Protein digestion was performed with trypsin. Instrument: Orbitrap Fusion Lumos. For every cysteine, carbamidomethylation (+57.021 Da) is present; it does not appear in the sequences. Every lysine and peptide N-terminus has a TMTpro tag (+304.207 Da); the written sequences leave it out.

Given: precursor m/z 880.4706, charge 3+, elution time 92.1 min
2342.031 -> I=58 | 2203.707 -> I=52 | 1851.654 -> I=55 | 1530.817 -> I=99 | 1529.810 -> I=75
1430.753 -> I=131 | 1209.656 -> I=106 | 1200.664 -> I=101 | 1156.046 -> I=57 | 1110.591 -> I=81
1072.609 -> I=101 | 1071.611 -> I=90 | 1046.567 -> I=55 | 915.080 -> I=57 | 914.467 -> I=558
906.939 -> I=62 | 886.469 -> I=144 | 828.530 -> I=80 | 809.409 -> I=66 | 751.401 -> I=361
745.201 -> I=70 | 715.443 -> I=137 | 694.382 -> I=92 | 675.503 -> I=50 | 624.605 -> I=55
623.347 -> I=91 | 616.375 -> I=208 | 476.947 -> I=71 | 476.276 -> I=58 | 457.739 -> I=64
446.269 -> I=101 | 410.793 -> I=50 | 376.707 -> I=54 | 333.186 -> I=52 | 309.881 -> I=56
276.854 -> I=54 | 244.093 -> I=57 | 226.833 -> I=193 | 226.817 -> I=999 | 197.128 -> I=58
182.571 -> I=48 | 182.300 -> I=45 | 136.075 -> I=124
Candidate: NGFAGYPVVTEENELVGIITGR (99%)
Mods: only the fixed ones; Chemical formula: C112[13C]7H188N28[15N]2O37; Calculated monoisotopic mass: 2638.3927 Da; Share of listed intensity explained: 56%; Bond coverage: 14 of 21; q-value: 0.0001; Neutral mass: 2638.390 Da; Residues the ladder does not order: N1-G2, P7-V8, T10-E11, N13-E14, G17-I18, T20-R22
Fragment assignments: 136.075 is Y immonium | 197.128 is internal-PV | 244.093 is internal-EN | 333.186 is y3 | 446.269 is y4 | 476.276 is b2 | 616.375 is y6 | 623.347 is b3 | 694.382 is b4 | 715.443 is y7 | 751.401 is b5 | 828.530 is y8 | 886.469 is a6 | 914.467 is b6 | 1071.611 is y10 | 1072.609 is y10 iso1 | 1110.591 is b8 | 1200.664 is y11 | 1209.656 is b9 | 1430.753 is y13 | 1529.810 is y14 | 1530.817 is y14 iso1